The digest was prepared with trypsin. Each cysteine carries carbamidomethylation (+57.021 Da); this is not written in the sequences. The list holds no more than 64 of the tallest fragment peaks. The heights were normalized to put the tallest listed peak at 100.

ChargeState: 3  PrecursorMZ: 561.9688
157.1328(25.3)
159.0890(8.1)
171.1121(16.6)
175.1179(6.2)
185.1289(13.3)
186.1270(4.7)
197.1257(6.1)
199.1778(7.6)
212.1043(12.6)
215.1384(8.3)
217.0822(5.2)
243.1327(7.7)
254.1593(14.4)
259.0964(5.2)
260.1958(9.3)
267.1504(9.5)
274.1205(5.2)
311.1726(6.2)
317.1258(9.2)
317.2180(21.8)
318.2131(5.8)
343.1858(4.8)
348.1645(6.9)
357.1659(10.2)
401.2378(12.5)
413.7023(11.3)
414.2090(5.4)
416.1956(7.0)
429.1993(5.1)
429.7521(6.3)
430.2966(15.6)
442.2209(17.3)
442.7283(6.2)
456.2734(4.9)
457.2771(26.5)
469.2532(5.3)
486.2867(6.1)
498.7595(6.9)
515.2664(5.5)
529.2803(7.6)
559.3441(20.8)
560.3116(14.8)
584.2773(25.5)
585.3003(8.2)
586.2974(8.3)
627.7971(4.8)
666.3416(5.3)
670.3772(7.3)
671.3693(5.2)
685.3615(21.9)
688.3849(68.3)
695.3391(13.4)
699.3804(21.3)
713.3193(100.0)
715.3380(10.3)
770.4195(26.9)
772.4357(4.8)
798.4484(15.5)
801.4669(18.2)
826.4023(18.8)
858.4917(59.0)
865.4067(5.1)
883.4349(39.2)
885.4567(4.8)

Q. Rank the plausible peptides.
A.
#1 RPNTDELGLEELGLK | 99%

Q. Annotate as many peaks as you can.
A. internal-LG 171.1121, internal-PN 212.1043, internal-EL-CO 215.1384, internal-TD 217.0822, internal-EL 243.1327, b2 254.1593, y2 260.1958, y3 317.2180, b6-H2O++ 348.1645, b6++ 357.1659, y7++ 401.2378, b7++ 413.7023, internal-GLEE 429.1993, y8++ 429.7521, y4 430.2966, b8++ 442.2209, b4 469.2532, y9++ 486.2867, b9++ 498.7595, y5 559.3441, b5 584.2773, b11++ 627.7971, y6-H2O 670.3772, y6-NH3 671.3693, y6 688.3849, b6 713.3193, y7 801.4669, b7 826.4023, y8 858.4917, b8-H2O 865.4067, b8 883.4349